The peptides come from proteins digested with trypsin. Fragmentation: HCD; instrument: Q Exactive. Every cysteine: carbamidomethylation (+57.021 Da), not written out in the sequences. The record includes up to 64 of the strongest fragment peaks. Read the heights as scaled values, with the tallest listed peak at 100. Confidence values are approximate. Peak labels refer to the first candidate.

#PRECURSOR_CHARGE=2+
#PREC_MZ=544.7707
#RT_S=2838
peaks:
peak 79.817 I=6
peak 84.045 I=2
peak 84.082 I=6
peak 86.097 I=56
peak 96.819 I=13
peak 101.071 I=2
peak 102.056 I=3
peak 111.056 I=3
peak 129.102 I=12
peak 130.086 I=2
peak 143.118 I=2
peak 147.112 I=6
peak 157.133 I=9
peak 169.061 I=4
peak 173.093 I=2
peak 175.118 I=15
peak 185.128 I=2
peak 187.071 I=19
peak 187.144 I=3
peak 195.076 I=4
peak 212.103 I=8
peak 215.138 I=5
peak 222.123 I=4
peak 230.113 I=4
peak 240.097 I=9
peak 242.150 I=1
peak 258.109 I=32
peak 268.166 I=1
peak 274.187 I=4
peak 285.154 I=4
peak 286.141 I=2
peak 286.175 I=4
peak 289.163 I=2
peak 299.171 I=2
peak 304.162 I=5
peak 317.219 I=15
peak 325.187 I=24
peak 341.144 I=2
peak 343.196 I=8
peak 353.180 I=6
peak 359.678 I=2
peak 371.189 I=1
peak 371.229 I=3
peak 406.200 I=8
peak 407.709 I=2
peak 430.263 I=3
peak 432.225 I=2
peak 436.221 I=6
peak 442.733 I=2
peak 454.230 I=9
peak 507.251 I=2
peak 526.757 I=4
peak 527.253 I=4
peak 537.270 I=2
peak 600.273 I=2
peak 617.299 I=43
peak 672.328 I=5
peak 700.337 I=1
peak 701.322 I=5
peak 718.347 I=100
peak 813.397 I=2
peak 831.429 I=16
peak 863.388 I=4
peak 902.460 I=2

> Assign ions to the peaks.
175.12: y1 +R; 304.16: y2 +E; 432.23: y3 +Q; 617.30: y5 +AN; 718.35: y6 +T; 359.68: y6^2; 831.43: y7 +I; 902.46: y8 +A; 187.07: b2 +EG; 258.11: b3 +A; 371.19: b4 +I; 600.27: y5-17; 700.34: y6-18; 701.32: y6-17; 407.71: y7-17^2; 442.73: y8-18^2; 169.06: b2-18; 240.10: b3-18; 353.18: b4-18; 454.23: b5-18; 102.06: a1; 230.11: a3; 343.20: a4; 157.13: int(AI-28); 173.09: int(TA); 185.13: int(AI); 187.14: int(IT-28); 215.14: int(IT); 242.15: int(GAI); 268.17: int(AIT-18); 286.18: int(AIT); 84.05: imm. E-18; 86.10: imm. L/I; 101.07: imm. Q

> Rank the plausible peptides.
EGAITANQER
Confidence: firm, 99%